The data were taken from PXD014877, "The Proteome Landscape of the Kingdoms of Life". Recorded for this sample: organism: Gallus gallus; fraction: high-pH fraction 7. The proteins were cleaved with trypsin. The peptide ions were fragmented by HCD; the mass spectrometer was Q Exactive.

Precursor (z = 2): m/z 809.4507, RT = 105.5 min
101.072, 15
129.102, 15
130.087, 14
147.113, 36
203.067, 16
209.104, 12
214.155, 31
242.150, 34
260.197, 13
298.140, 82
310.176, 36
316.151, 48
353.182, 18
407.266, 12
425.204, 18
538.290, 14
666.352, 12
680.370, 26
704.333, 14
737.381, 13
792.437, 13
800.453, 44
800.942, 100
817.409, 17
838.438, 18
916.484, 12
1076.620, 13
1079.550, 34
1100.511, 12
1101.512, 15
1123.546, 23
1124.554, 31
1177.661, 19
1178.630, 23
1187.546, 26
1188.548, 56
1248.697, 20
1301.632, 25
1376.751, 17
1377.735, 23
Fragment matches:
* 147.113 = y(1) +K
* 260.197 = y(2) +L
* 407.266 = y(3) +F
* 1076.620 = y(8)
* 1177.661 = y(9) +T
* 1248.697 = y(10) +A
* 1376.751 = y(11) +Q
* 242.150 = b(2) +QI
* 129.102 = y(1)-H2O
* 130.087 = y(1)-NH3
* 680.370 = y(11)-NH3 2+
* 353.182 = b(3)-NH3
* 838.438 = b(7)-NH3
* 101.072 = a(1)
* 214.155 = a(2)
* 800.453 = parent-H2O 2+
* 800.942 = parent-NH3 2+
Peptide call: QIQATK[+57.0215]QVQEFLK (more likely than not, 70%); else another sequence or form (less likely, 30%)